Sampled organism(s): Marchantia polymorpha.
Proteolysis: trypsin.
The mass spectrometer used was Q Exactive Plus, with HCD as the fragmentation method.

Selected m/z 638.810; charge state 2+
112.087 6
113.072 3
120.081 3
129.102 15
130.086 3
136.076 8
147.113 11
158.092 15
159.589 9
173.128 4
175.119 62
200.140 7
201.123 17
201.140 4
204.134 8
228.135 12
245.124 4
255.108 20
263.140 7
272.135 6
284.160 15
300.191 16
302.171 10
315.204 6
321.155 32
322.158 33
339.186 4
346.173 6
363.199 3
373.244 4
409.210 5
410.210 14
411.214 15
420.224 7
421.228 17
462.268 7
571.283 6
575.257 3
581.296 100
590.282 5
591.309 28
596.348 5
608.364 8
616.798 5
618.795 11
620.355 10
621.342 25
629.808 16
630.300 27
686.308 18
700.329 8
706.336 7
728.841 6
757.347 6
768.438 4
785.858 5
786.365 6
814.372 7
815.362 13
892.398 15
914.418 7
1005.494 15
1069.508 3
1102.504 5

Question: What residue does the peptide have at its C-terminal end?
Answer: Arginine (R).

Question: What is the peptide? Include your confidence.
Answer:
- DRIGEDEVTSR: secure, 99%

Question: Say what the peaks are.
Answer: y1 at 175.119, y3 at 363.199, y4 at 462.268, y5 at 591.309, y6 at 706.336, y8 at 892.398, y9 at 1005.494, y10 2+ at 581.296, b2 at 272.135, b5 at 571.283, b6 at 686.308, b7 at 815.362, b8 at 914.418, b10 at 1102.504, y1-NH3 at 158.092, y2-NH3 at 245.124, y3-NH3 at 346.173, b2-NH3 at 255.108, p-H2O 2+ at 629.808, p-NH3 2+ at 630.300, int. VT-CO at 173.128, int. VT at 201.123, imm R-NH3 at 112.087

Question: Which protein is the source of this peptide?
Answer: Cytidyltransferase-like domain-containing protein (Mp_3g25380, A0AAF6B4N3), residues 138 to 148.

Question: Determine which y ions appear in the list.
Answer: y1, y3, y4, y5, y6, y8, y9 and y10.

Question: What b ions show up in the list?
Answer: b2, b5, b6, b7, b8 and b10.